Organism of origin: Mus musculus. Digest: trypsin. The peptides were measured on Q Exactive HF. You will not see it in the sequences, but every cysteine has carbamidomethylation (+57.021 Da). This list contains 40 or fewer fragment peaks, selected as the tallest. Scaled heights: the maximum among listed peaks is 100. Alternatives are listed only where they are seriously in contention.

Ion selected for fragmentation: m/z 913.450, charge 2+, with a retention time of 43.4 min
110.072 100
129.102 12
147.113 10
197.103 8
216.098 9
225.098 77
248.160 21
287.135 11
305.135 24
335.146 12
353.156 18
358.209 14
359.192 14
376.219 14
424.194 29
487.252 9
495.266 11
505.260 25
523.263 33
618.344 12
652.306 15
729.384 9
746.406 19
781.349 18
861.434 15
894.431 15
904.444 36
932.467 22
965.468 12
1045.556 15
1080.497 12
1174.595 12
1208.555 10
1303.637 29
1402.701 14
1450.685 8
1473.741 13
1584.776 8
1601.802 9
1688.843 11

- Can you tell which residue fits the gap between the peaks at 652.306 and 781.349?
  The separation is 129.043, consistent with glutamate (E) at residue mass 129.043.

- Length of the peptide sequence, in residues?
  Residue count: 16.

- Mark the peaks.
  147.113 y1, 248.160 y2, 376.219 y3, 505.260 y4, 618.344 y5, 746.406 y6, 861.434 y7, 932.467 y8, 1045.556 y9, 1174.595 y10, 1303.637 y11, 1402.701 y12, 1473.741 y13, 1601.802 y14, 1688.843 y15, 225.098 b2, 353.156 b3, 424.194 b4, 523.263 b5, 652.306 b6, 781.349 b7, 894.431 b8, 965.468 b9, 1080.497 b10, 1208.555 b11, 1450.685 b13, 129.102 y1-H2O, 358.209 y3-H2O, 359.192 y3-NH3, 487.252 y4-H2O, 729.384 y6-NH3, 1584.776 y14-NH3, 335.146 b3-H2O, 197.103 a2, 495.266 a5, 904.444 precursor-H2O^2, 216.098 int. SQ, 287.135 int. SQA, 110.072 imm(H)

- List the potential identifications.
  HSQAVEELADQLEQTK (prob. 0.99)

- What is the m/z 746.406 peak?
  It is y6 at m/z 746.406: the last 6 residues (QLEQTK), charge 1+.

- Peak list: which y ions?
  y1, y2, y3, y4, y5, y6, y7, y8, y9, y10, y11, y12, y13, y14 and y15.

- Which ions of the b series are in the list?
  b2, b3, b4, b5, b6, b7, b8, b9, b10, b11 and b13.